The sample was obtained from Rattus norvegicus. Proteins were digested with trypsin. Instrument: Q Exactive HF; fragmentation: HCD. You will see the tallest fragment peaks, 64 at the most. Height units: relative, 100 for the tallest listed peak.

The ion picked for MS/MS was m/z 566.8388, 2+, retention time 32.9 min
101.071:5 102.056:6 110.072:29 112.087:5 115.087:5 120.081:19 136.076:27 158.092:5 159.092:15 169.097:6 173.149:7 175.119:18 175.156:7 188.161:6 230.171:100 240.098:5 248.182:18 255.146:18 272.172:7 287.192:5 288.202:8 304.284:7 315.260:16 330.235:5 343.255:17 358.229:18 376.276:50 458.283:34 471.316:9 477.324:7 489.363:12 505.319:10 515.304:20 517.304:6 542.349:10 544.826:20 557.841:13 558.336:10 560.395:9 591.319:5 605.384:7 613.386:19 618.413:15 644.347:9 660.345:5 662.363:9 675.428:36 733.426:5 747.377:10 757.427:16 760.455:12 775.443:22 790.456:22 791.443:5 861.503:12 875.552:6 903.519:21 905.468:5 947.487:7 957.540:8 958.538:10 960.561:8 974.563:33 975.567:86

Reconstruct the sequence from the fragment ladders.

Taking the precursor at m/z 566.8388 with its charge of 2+, we get a neutral mass of 1131.663 Da.

For the y series, read from the C-terminus and start from water plus a proton (19.018):
y1 175.119: +156.101 = R
y2 272.172: +97.053 = P
y? 591.319: +319.147 = possibly R + Y (order not shown)
y? 662.363: +71.044 = A
y? 775.443: +113.080 = L/I
Interval from the last y ion to the full peptide (MH+): 357.23 = Q with the terminal +229.16

For the b series, read from the N-terminus and start from a proton (1.007):
b1 358.229: +357.222 = Q with the terminal +229.16
b2 471.316: +113.087 = L/I
b3 542.349: +71.033 = A
b4 613.386: +71.037 = A
b5 760.455: +147.069 = F
b6 861.503: +101.048 = T
MH+ minus water minus the last b ion: 253.16 = possibly P + R (order not shown)

Match: (tmt)-QLAAFTPR, calculated mass 1131.660 Da. Note that the steps do not separate L from I.

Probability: 99%
Ions assigned: y1+ +R (175.119), y2+ +P (272.172), y5+ +AFT (591.319), y6+ +A (662.363), y7+ +L (775.443), b1+ +(tmt)-Q (358.229), b2+ +L (471.316), b3+ +A (542.349), b4+ +A (613.386), b5+ +F (760.455), b6+ +T (861.503), y1-NH3+ (158.092), y2-NH3+ (255.146), y6-H2O+ (644.347), y7-H2O+ (757.427), a1+ (330.235), parent-H2O++ (557.841), imm(Q) (101.071), imm(R-NH3) (112.087), imm(F) (120.081), whole tag (230.171)